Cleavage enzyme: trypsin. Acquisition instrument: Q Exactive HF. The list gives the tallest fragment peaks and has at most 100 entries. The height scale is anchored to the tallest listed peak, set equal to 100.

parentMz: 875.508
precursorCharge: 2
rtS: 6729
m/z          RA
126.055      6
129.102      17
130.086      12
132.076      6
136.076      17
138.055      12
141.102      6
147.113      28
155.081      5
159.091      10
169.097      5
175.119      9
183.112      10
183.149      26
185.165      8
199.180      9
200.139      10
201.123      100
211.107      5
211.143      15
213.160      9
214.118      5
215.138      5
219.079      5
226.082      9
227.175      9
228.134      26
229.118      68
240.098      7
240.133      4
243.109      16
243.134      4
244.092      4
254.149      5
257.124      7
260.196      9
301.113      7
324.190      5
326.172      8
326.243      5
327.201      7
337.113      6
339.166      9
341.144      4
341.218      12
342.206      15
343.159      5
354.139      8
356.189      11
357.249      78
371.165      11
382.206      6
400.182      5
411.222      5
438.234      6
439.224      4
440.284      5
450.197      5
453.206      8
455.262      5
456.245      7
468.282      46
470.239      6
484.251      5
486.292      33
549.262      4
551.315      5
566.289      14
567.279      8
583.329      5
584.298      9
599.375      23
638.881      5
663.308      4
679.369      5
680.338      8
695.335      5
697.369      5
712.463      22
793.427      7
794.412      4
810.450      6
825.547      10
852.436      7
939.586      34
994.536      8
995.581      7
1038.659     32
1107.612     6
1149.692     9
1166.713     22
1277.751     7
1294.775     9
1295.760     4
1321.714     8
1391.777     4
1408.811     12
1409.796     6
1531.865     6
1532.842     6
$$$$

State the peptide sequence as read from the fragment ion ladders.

With m/z 875.508 and charge 2+, the precursor has a neutral mass of 1749.001 Da.

Reading from the C-terminal end, the y series starts at water plus a proton (19.018):
y1 147.113: +128.095 = K
y2 260.196: +113.083 = L/I
y3 357.249: +97.053 = P
y4 486.292: +129.043 = E
y5 599.375: +113.083 = L/I
y6 712.463: +113.088 = L/I
y7 825.547: +113.084 = L/I
y8 939.586: +114.039 = N
y9 1038.659: +99.073 = V
y10 1166.713: +128.054 = Q
y11 1294.775: +128.062 = Q
y12 1408.811: +114.036 = N
From the final y ion to the whole peptide (MH+): 341.20 = a gap, left open

The b series is read from the N-terminus and starts from a proton (1.007):
b2 229.118: +228.111 = possibly D + L/I, or E + V, or M + P
b3 342.206: +113.088 = L/I
b4 456.245: +114.039 = N
b5 584.298: +128.053 = Q

Together the steps give {228.111}LNQQVNLLLEPLK, with each open stretch written as its mass. Read L as L or I.

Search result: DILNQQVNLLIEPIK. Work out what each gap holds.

228.111: DI, 228.111 by calculation
Peptide mass: 1749.004 Da (calculated).

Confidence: 0.99
Marked peaks:
a2 201.123
y3 357.249
b2 229.118
y4-H2O 468.282
y8 939.586
y4 486.292
y9 1038.659
y1 147.113
int LN 228.134
int PI-CO 183.149
y5 599.375
y6 712.463
y10 1166.713
y1-H2O 129.102
int NQ 243.109
int PI 211.143
b3 342.206
b5-H2O 566.289
int ILN 341.218
y1-NH3 130.086
y12 1408.811
int LNQ 356.189
int NQQ 371.165
int LN-CO 200.139
y7 825.547
int IL-CO 199.180
b5 584.298
y2 260.196
y11 1294.775
y10-NH3 1149.692
int IL 227.175
b5-NH3 567.279
y11-NH3 1277.751
int VNL 327.201
b4 456.245
int QQ 257.124
b7-H2O 793.427
int NQQV 470.239
b4-H2O 438.234
b2-H2O 211.107
y11-H2O++ 638.881
b3-H2O 324.190
int VNLL 440.284
int QVNL 455.262
int LNQQ 484.251
int IE-CO 215.138
int VN 214.118
b6-NH3 695.335
b7-NH3 794.412
int IE 243.134
y12-NH3 1391.777